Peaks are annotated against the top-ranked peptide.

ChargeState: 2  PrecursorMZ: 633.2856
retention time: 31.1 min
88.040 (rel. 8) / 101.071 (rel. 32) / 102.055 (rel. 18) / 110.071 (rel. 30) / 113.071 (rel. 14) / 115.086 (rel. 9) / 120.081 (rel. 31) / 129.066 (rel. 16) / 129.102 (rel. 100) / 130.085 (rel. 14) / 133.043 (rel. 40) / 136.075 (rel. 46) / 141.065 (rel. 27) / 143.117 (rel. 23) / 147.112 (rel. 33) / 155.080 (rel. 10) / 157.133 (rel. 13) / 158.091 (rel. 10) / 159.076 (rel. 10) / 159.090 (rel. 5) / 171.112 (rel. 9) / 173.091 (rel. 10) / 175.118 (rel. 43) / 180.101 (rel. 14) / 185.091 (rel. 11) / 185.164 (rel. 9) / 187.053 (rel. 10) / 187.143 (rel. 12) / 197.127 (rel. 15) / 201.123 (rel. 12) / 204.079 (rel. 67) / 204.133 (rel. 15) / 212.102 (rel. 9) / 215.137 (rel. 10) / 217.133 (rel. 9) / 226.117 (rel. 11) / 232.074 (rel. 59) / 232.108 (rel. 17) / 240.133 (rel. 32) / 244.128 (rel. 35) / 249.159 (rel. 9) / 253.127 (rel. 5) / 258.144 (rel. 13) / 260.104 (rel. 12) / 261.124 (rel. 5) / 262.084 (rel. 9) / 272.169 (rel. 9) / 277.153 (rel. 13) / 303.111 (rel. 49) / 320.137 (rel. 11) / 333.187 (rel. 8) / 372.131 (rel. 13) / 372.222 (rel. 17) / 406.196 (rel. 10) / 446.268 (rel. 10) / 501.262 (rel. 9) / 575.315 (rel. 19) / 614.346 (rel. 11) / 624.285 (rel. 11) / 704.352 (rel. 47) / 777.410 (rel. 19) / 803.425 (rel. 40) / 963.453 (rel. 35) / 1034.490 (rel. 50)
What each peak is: 175.118 = y(1)+; 333.187 = y(3)+; 446.268 = y(4)+; 575.315 = y(5)+; 704.352 = y(6)+; 803.425 = y(7)+; 963.453 = y(8)+; 1034.490 = y(9)+; 232.074 = b(2)+; 303.111 = b(3)+; 158.091 = y(1)-NH3+; 133.043 = a(1)+; 204.079 = a(2)+; 102.055 = immonium E
What it could be: {"C[Carbamidomethyl]AAC[Carbamidomethyl]VEELTGR": "99%"}
Monoisotopic mass: 1264.5540 Da; Error: +2.1 ppm; Share of listed intensity explained: 37%; Backbone bonds with an ion: 8 of 10; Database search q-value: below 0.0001; Precursor neutral mass: 1264.557 Da; Order not fixed by the main ion series: C1-A2, T9-G10

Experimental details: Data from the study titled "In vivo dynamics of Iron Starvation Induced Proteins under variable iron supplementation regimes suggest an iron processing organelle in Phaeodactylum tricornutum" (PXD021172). The biological source of the sample is Phaeodactylum tricornutum. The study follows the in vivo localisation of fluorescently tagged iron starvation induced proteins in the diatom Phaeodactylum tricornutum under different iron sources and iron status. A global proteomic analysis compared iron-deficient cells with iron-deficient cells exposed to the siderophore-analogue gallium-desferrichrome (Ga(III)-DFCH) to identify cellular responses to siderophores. Recorded for this sample: material: cells. Cleaved with trypsin. Source instrument: Q Exactive Plus.